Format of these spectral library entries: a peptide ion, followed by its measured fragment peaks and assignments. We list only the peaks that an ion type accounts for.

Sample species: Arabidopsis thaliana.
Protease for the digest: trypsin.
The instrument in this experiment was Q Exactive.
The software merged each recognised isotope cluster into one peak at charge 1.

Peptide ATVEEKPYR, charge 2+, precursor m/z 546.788
175.119 (18) "y1"
435.236 (46) "y3"
460.746 (46) "y7(2+)"
511.270 (20) "y8(2+)"
692.376 (37) "y5"
821.416 (100) "y6"
920.485 (49) "y7"
Certainty: 0.99